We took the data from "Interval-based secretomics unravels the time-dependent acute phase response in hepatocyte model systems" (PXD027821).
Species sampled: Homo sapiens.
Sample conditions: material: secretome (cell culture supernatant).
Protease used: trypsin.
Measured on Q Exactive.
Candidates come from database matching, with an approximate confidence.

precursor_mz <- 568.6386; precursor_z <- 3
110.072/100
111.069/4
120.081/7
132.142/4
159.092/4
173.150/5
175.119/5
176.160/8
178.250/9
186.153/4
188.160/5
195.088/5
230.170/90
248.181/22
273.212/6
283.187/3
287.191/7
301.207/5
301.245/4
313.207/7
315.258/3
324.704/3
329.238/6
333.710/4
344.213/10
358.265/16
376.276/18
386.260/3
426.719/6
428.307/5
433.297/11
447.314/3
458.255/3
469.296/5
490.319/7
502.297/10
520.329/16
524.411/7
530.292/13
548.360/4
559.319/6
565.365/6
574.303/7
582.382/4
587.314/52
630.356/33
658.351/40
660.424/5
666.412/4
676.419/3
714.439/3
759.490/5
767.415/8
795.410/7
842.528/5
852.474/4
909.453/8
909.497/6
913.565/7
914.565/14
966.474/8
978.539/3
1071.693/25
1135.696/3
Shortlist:
* [TMT6plex]-GGWGAHGGGAFSGK[TMT6plex], probability 0.99
Intensity explained: 67%
Peptide ends: one end was not made by the enzyme
Stretches of unproven order: A10-F11
Fragment ions: 110.07 -> imm H, 120.08 -> imm F, 159.09 -> imm W, 195.09 -> internal HG, 230.17 -> whole tag, 287.19 -> b1, 344.21 -> b2, 358.27 -> y1-H2O, 376.28 -> y1, 426.72 -> b7²⁺, 433.30 -> y2, 502.30 -> a3, 520.33 -> y3, 530.29 -> b3, 559.32 -> a4, 587.31 -> b4, 630.36 -> a5, 658.35 -> b5, 767.42 -> a6, 795.41 -> b6, 852.47 -> y7, 909.45 -> b8, 909.50 -> y8, 966.47 -> b9